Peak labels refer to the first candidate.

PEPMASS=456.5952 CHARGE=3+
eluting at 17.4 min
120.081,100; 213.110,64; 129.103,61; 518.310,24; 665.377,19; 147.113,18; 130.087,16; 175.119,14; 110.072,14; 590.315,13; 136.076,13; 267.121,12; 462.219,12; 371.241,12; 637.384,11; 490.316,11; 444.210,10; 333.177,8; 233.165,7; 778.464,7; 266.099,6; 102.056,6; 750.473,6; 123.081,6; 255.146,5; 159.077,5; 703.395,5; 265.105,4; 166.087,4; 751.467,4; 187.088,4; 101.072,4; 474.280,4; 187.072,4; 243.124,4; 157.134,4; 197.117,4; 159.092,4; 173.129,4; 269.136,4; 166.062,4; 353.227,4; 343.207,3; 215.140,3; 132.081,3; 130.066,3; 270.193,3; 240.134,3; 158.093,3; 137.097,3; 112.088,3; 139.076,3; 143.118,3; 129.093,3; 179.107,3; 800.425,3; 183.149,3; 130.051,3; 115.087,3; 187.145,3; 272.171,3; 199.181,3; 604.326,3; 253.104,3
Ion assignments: 102.056 is imm E; 112.088 is imm R-NH3; 120.081 is imm F; 129.103 is y1-H2O; 130.087 is y1-NH3; 147.113 is y1; 159.077 is internal-EG-CO; 187.072 is internal-EG; 187.145 is internal-LT-CO; 215.140 is internal-LT; 270.193 is b2; 333.177 is y3; 353.227 is b3-H2O; 371.241 is b3; 444.210 is y4-H2O; 462.219 is y4; 490.316 is a4; 518.310 is b4; 590.315 is y5; 637.384 is a5; 665.377 is b5; 703.395 is y6; 750.473 is a6; 778.464 is b6
What it could be: {"RLTFFIKEGEK": 0.99}
Formula: C64H102N16O17 | Precursor error: +2.1 ppm | Intensity explained: 59% | Bond coverage: 8 of 10 | Protein: Outer membrane protein assembly factor BamA (NITMOv2_3540, A0A0K2GH52) | Protein positions: 183-193 | Measured neutral mass: 1366.764 Da

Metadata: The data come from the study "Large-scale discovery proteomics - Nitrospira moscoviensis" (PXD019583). The sample is from Nitrospira moscoviensis. Sample conditions: strain: M-1; genome: NZ_CP011801.1; material: cells; medium: NOB mineral salts medium with nitrite; setting: membrane bioreactor, steady state; extract: membrane protein fraction (DDM solubilised). Peptides were generated by digestion with trypsin. Run on Q Exactive.